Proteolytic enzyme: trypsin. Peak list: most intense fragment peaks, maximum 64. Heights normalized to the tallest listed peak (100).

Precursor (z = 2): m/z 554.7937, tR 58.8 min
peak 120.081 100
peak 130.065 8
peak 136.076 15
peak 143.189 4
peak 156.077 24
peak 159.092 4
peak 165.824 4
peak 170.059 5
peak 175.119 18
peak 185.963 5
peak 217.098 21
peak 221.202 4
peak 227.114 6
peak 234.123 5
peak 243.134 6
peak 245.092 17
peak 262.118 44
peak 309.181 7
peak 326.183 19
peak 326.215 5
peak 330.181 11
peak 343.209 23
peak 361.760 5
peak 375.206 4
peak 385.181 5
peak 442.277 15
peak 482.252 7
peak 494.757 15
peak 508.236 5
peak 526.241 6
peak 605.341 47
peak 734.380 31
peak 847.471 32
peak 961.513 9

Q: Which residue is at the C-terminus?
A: It is arginine (R).

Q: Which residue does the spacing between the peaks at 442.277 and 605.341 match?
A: The gap comes to 163.064. The residue that fits is tyrosine (Y), residue mass 163.063.

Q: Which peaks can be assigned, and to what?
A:
175.12  y1 +R
343.21  y3 +PA
442.28  y4 +V
605.34  y5 +Y
734.38  y6 +E
847.47  y7 +L
961.51  y8 +N
262.12  b2 +FN
375.21  b3 +L
326.18  y3-NH3
245.09  b2-NH3
234.12  a2
243.13  int. LE
120.08  imm. F
136.08  imm. Y

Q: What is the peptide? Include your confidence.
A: FNLEYVPAR, 99%